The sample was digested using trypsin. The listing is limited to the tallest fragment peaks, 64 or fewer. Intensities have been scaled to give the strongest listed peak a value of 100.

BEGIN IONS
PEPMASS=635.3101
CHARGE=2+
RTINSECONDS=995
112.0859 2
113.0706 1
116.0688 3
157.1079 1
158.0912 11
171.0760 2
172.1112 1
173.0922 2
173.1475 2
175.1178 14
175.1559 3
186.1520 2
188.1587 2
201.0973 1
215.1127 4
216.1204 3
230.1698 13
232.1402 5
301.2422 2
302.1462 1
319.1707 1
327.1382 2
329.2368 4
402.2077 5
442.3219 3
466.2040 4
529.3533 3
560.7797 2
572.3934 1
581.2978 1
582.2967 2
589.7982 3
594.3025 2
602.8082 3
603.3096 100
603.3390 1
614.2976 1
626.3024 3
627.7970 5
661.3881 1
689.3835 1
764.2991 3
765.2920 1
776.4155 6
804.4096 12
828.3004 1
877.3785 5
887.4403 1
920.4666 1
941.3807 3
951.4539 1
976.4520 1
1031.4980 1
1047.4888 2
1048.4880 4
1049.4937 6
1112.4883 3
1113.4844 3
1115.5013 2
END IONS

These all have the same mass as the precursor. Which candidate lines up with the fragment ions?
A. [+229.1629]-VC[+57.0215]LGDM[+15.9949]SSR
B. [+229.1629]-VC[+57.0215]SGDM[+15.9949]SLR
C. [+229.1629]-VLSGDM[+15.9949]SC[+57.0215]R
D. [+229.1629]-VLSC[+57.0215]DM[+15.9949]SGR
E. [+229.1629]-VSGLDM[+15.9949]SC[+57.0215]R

D - [+229.1629]-VLSC[+57.0215]DM[+15.9949]SGR.

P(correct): 0.99
Annotated peaks: 112.0859 -> R-NH3 immonium, 157.1079 -> y(1)-H2O, 158.0912 -> y(1)-NH3, 175.1178 -> y(1), 215.1127 -> y(2)-NH3, 230.1698 -> tag ion, 232.1402 -> y(2), 301.2422 -> a(1), 302.1462 -> y(3)-NH3, 319.1707 -> y(3), 329.2368 -> b(1), 402.2077 -> y(4)-CH4SO, 442.3219 -> b(2), 466.2040 -> y(4), 529.3533 -> b(3), 603.3096 -> p-CH4SO++, 626.3024 -> p-H2O++, 661.3881 -> a(4), 689.3835 -> b(4), 764.2991 -> y(7)-CH4SO, 776.4155 -> a(5), 804.4096 -> b(5), 828.3004 -> y(7), 877.3785 -> y(8)-CH4SO, 941.3807 -> y(8), 951.4539 -> b(6), 1031.4980 -> b(8)-CH4SO